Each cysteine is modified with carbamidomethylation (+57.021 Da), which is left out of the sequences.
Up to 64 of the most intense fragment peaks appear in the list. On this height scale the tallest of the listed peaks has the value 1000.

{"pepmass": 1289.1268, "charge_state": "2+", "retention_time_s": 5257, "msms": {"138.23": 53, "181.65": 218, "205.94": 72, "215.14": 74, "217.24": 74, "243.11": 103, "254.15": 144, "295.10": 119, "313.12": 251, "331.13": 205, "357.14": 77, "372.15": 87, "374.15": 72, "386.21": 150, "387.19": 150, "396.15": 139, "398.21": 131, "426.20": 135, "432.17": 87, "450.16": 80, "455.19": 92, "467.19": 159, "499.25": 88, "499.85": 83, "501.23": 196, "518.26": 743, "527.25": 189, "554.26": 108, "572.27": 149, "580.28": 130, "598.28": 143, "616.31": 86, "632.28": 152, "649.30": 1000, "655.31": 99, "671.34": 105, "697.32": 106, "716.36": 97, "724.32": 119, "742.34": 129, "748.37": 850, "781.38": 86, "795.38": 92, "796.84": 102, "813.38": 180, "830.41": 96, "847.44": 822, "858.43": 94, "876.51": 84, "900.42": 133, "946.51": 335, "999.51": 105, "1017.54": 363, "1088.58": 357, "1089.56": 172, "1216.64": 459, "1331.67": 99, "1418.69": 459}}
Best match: GDGTITAGSASQISDGAAAVVVMNQEK (probable)
Mods: none
Molecular formula: C105H177N31O42S
Precursor mass error: +0.1 ppm
Intensity explained: 69%
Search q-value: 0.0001
Source protein: Probable acetyl-CoA acetyltransferase (fadA4, P9WG69)
Position in protein: 238-264
Order not shown by the fragments: G1-T4, I5-I13, G16-A17, N24-K27
Marked peaks: 518.26 y4, 649.30 y5, 748.37 y6, 847.44 y7, 946.51 y8, 1017.54 y9, 1088.58 y10, 1216.64 y12, 1331.67 y13, 1418.69 y14, 331.13 b4, 386.21 y3-18, 387.19 y3-17, 501.23 y4-17, 632.28 y5-17, 313.12 b4-18, 426.20 b5-18, 527.25 b6-18, 598.28 b7-18, 655.31 b8-18, 742.34 b9-18, 813.38 b10-18, 215.14 int(TI), 243.11 int(NQ), 372.15 int(NQE), 374.15 int(MNQ)

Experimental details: Source organism: Mycobacterium tuberculosis H37Rv. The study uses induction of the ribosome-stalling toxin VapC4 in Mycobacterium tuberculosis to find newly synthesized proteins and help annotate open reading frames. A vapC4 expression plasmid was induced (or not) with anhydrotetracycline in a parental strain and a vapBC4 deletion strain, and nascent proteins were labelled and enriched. The digesting enzyme was trypsin. Which instrument? Orbitrap Eclipse.